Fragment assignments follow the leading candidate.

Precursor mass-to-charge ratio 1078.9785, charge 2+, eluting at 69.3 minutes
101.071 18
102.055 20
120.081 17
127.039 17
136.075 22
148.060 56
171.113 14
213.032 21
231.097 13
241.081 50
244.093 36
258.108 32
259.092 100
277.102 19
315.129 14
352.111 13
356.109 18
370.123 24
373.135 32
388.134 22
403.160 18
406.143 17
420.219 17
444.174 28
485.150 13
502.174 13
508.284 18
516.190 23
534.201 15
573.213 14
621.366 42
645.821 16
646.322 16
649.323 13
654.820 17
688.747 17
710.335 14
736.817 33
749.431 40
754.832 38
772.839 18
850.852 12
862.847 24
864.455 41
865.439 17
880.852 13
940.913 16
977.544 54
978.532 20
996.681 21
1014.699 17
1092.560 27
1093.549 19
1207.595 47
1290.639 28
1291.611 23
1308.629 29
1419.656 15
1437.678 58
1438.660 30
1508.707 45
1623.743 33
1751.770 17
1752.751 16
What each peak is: y2-18 259.092, b13 1437.678, y1 148.060, b9 977.544, b11 1207.595, b14 1508.707, b6 621.366, b8 864.455, b7 749.431, int. QD 244.093, b15 1623.743, int. DQE 373.135, int. QE 258.108, b13+i 1438.660, b12 1308.629, b12-18 1290.639, int. EADQ 444.174, b10 1092.560, b12-17 1291.611, y4-18 516.190, y3-18 388.134, b9+i 978.532, Imm-E 102.055, y2 277.102, b10+i 1093.549, Imm-Q 101.071, b5 508.284, b16 1751.770, y3 406.143, b12(2+) 654.820, b12-17(2+) 646.322, b12-18(2+) 645.821, b17(2+) 940.913, b16+i 1752.751, y4 534.201, b13-18 1419.656, int. ADQ 315.129, b13-18(2+) 710.335, b2 171.113, int. DQEE 502.174, int. TE 231.097
Match: VALSHLQDIDDTEADQEEE (very high)
Theoretical neutral mass: 2155.9393 Da
Share of listed intensity explained: 71%
Bonds covered: 15 of 18
Measured neutral mass: 2155.942 Da
Order not shown by the fragments: V1-A2, L3-H5

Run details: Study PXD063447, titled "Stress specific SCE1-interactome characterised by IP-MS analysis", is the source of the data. The sample was obtained from Arabidopsis thaliana. Sample conditions: material: root culture anti-GFP immunoprecipitate; genotype: pMDS1-SHR (GFP negative control line). Proteins were digested with trypsin. The mass spectrometer was Q Exactive.